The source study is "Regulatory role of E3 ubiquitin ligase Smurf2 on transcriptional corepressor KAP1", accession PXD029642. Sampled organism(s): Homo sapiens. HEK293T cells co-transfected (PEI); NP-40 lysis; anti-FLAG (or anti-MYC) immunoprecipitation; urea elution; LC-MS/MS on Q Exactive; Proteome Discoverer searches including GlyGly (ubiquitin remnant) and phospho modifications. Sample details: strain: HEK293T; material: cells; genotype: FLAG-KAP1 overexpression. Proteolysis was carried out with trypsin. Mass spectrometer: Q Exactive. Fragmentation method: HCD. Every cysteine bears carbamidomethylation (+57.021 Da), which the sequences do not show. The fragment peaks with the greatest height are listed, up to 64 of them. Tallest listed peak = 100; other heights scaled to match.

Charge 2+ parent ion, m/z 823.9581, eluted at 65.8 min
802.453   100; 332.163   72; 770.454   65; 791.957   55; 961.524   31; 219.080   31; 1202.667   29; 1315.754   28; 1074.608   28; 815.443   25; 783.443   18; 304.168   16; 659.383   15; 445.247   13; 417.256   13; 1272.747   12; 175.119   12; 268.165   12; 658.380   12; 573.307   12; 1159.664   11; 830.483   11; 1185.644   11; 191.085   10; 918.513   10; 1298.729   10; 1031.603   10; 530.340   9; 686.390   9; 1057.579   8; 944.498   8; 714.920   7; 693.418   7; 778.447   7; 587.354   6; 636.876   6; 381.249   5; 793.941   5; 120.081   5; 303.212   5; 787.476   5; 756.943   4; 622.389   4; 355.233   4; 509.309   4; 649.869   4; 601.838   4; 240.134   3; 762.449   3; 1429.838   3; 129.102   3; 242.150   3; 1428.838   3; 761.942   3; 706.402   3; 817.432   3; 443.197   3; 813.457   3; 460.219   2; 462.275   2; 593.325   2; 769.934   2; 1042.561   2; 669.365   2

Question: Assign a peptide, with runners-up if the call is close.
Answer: M[Oxidation]AILQIMK[Carbamyl]ELNKR, probability 90%

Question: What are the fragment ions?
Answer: 332.163 b3, 791.957 parent-CH4SO²⁺, 961.524 y7, 219.080 b2, 1202.667 y9, 1315.754 y10, 1074.608 y8, 815.443 parent-NH3²⁺, 304.168 a3, 659.383 y5, 445.247 b4, 417.256 y3, 175.119 y1, 268.165 b3-CH4SO, 658.380 y10²⁺, 573.307 b5, 830.483 y6, 1185.644 y9-NH3, 191.085 a2, 1298.729 y10-NH3, 530.340 y4, 686.390 b6, 1057.579 y8-NH3, 944.498 y7-NH3, 714.920 y11²⁺, 381.249 b4-CH4SO, 303.212 y2, 622.389 b6-CH4SO, 355.233 internal ILQ, 509.309 b5-CH4SO, 649.869 y10-NH3²⁺, 601.838 y9²⁺, 1429.838 y11 isotope, 242.150 internal LQ, 1428.838 y11, 706.402 y11-NH3²⁺, 817.432 b7, 813.457 y6-NH3, 593.325 y9-NH3²⁺, 669.365 b6-NH3

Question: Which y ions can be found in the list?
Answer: y1, y2, y3, y4, y5, y6, y7, y8, y9, y10 and y11.

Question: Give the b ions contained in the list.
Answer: b2, b3, b4, b5, b6 and b7.

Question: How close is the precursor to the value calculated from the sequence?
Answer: Calculated m/z: 823.9577; error: +0.5 ppm.